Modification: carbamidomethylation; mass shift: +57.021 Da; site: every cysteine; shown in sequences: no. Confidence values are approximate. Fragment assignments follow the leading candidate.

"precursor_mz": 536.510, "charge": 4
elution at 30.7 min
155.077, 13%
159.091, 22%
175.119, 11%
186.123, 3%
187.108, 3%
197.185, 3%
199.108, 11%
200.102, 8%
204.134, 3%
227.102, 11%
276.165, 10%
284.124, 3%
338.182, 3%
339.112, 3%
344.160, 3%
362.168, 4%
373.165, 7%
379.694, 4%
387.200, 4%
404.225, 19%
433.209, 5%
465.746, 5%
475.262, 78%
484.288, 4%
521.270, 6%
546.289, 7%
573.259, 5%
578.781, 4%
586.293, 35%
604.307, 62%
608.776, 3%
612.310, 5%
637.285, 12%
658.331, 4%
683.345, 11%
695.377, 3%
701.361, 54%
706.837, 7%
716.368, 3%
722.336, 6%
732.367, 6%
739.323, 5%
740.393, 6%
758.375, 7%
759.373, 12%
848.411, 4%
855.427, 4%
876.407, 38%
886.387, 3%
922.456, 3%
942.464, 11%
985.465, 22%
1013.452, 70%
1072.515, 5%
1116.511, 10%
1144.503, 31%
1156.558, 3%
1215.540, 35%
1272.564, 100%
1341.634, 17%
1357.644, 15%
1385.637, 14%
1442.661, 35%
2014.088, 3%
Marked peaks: y1 175.12 | y2 276.17 | y3 404.23 | y4 475.26 | y5 604.31 | y6 701.36 | y7 758.38 | y7^2 379.69 | b4 484.29 | b6 716.37 | b7 876.41 | b8 1013.45 | b9 1144.50 | b10 1215.54 | b11 1272.56 | b12 1385.64 | b13 1442.66 | y3-17 387.20 | y5-18 586.29 | y6-18 683.35 | y16-17^2 886.39 | y18-17^2 985.47 | a7 848.41 | a9 1116.51 | a12 1357.64 | internal-PE-28 199.11 | internal-AQ 200.10 | internal-PE 227.10 | internal-GPE 284.12
Top hit: RVVEMTCHMAGLGPEAQTR [99%]
Elemental formula: C87H147N29O28S3 | Theoretical neutral mass: 2142.0132 Da | Matched intensity: 77% | Bond coverage: 14 of 18 | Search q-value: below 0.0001 | Observed mass: 2142.011 Da | Order not shown by the fragments: R1-E4, M5-T6
Likely also present: APTYIWAGQDVSDKSSPHGK/4 at m/z 536.77, with y2 204.13 | b4 433.21 | b5 546.29 | y6 612.31 | b6 732.37 | y8 855.43 | y9 942.46 | y11 1156.56 | y13 1341.63

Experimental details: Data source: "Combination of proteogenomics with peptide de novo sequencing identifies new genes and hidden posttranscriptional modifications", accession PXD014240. This sample is of Sordaria macrospora origin. The proteins had been digested by trypsin.